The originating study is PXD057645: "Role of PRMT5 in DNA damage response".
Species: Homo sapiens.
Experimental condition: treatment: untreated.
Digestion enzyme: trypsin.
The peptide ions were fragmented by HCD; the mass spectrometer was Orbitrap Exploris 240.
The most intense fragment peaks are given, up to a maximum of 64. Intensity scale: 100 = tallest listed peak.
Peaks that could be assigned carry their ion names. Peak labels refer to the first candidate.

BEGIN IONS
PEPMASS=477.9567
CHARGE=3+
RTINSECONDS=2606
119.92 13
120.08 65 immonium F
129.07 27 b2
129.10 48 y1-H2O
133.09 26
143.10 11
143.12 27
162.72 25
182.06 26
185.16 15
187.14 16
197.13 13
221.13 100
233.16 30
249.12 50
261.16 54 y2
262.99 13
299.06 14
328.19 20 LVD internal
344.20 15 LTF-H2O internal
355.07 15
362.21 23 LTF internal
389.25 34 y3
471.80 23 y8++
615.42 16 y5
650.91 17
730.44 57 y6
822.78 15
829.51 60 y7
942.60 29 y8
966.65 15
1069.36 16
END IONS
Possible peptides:
- AGLTFLVDLIKNK, probability 99%
Molecular formula: C67H114N16O18 | Calculated monoisotopic mass: 1430.8497 Da | Precursor mass error: -1.0 ppm | Cleavages seen: 7 of 12 | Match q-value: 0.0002 | Taxon: Escherichia coli | Neutral mass: 1430.848 Da | Residues whose order the peaks leave open: A1-G2, L3-F5, N12-K13